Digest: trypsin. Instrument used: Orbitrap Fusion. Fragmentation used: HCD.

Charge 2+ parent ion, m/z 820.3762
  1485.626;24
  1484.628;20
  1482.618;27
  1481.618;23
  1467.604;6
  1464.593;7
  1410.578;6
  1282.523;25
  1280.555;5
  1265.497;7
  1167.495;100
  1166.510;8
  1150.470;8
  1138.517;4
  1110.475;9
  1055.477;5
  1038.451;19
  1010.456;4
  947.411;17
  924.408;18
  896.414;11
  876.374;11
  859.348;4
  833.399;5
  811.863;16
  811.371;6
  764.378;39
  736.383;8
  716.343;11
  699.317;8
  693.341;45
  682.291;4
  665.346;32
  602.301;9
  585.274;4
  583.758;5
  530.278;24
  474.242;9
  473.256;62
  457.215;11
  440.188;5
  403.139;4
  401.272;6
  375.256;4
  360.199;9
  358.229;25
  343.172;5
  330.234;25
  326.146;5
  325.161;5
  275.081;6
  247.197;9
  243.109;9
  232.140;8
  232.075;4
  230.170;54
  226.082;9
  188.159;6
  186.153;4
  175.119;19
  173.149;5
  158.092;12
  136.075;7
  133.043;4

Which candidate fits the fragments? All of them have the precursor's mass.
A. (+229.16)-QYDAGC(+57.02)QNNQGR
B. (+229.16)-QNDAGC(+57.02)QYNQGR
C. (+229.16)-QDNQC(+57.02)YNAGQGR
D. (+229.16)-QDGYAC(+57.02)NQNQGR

D
Count of matched b and y ions: 12 for A, 8 for B, 10 for C and 20 for D.

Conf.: almost certain, 99%
Annotation: 175.119 -> y1; 232.140 -> y2; 360.199 -> y3; 474.242 -> y4; 602.301 -> y5; 716.343 -> y6; 876.374 -> y7; 947.411 -> y8; 1110.475 -> y9; 1167.495 -> y10; 1282.523 -> y11; 358.229 -> b1; 473.256 -> b2; 530.278 -> b3; 693.341 -> b4; 764.378 -> b5; 924.408 -> b6; 1038.451 -> b7; 1166.510 -> b8; 1280.555 -> b9; 158.092 -> y1-NH3; 343.172 -> y3-NH3; 457.215 -> y4-NH3; 585.274 -> y5-NH3; 699.317 -> y6-NH3; 859.348 -> y7-NH3; 1150.470 -> y10-NH3; 1265.497 -> y11-NH3; 330.234 -> a1; 665.346 -> a4; 736.383 -> a5; 896.414 -> a6; 1010.456 -> a7; 1138.517 -> a8; 811.371 -> precursor-H2O^2; 811.863 -> precursor-NH3^2; 232.075 -> internal AC(+57.02); 243.109 -> internal NQ; 275.081 -> internal C(+57.02)N; 403.139 -> internal C(+57.02)NQ; 133.043 -> Imm-C(cam); 136.075 -> Imm-Y; 230.170 -> tag ion